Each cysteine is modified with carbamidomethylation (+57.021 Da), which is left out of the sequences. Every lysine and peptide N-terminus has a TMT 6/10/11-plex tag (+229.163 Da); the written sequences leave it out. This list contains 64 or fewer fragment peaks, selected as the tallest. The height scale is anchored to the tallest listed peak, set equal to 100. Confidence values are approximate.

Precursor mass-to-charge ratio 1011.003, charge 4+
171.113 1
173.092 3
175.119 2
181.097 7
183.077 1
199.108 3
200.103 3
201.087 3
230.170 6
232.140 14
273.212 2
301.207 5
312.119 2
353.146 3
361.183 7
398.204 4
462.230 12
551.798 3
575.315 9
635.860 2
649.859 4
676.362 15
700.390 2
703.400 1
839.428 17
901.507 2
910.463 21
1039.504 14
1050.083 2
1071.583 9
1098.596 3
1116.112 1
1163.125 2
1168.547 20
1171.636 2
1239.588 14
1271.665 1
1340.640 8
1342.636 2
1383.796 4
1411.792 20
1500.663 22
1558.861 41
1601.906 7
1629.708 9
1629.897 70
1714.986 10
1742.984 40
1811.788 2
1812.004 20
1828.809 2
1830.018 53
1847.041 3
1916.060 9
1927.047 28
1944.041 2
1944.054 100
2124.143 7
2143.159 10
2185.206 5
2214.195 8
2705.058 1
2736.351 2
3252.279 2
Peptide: AMASINERPVIFALSNPTAQAECTAEEAYTLTEGR
Match confidence: 99%
Mods: only the fixed ones
Cleavages seen: 26 of 34
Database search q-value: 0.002
Protein: NAD-dependent malic enzyme, mitochondrial (ME2, P23368)
Protein positions: 406-440
Taxon: Homo sapiens
Neutral mass: 4039.983 Da
Order taken from the database: M2-I5, N6-R8, P9-V10, P17-T18, Q20-A21
Fragment ions:
171.113,internal-PT-CO
173.092,internal-TA
175.119,y1
181.097,y3++
183.077,internal-AE-H2O
199.108,internal-PT
200.103,internal-AQ
201.087,internal-AE
230.170,cleaved tag
232.140,y2
273.212,a1
301.207,b1
361.183,y3
398.204,internal-PTAQ
462.230,y4
551.798,b8++
575.315,y5
649.859,b10++
676.362,y6
703.400,b5
839.428,y7
910.463,y8
1039.504,y9
1071.583,b18++
1098.596,b19-NH3++
1168.547,y10
1239.588,y11
1340.640,y12
1383.796,a11
1411.792,b11
1500.663,y13
1558.861,b12
1601.906,a13
1629.708,y14
1629.897,b13
1714.986,a14
1742.984,b14
1811.788,y16-NH3
1812.004,b15-H2O
1828.809,y16
1830.018,b15
1916.060,a16
1927.047,b16-NH3
1944.054,b16
2124.143,b18-H2O

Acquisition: Organism: Homo sapiens. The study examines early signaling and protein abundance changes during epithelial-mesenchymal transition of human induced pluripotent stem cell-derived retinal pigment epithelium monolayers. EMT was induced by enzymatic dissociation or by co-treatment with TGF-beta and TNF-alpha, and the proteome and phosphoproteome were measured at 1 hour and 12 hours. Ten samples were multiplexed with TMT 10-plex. Recorded for this sample: strain: hiPSC-derived retinal pigment epithelium (from IMR-90 fibroblast iPSCs); material: cells. Proteolytic enzyme: trypsin. The experiment used Q Exactive as its mass spectrometer. The peak lists were processed by MaxQuant, which moves fragments of known charge to their 1+ m/z.